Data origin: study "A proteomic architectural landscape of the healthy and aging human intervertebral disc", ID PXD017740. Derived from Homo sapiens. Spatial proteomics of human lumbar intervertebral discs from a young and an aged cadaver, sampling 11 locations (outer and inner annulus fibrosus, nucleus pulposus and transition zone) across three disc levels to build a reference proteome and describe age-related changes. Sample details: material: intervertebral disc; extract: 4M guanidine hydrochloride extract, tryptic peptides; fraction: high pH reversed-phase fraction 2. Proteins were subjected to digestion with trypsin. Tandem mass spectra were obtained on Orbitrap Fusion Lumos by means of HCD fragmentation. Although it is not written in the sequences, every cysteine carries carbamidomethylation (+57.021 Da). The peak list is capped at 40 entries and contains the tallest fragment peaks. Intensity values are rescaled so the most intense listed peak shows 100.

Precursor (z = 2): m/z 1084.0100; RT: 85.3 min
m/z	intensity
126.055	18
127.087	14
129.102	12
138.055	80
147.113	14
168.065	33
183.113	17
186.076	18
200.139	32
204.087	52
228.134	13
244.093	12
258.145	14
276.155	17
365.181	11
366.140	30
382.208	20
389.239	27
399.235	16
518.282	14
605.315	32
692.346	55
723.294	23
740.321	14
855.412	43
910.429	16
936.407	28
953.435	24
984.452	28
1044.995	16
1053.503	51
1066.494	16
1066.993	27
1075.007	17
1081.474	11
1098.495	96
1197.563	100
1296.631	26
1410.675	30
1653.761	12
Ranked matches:
1) QVK[Carbamyl]DNENVVNEYSSELEK, fairly high, 90%
Mods: carbamylation on K3
Explained intensity: 60%
Cleavages seen: 15 of 17
From protein: Fibrinogen beta chain (FGB, P02675)
Residues: 161-178
Residues the ladder does not order: Q1-V2, N5-E6
Assignments:
147.113: y1
276.155: y2
389.239: y3
518.282: y4
605.315: y5
692.346: y6
855.412: y7
984.452: y8
1098.495: y9
1197.563: y10
1296.631: y11
1410.675: y12
1653.761: y14
228.134: b2
399.235: b3
129.102: y1-H2O
258.145: y2-H2O
1081.474: y9-NH3
382.208: b3-NH3
740.321: b6-NH3
953.435: b8-NH3
200.139: a2
1075.007: prec-H2O^2+
244.093: internal-NE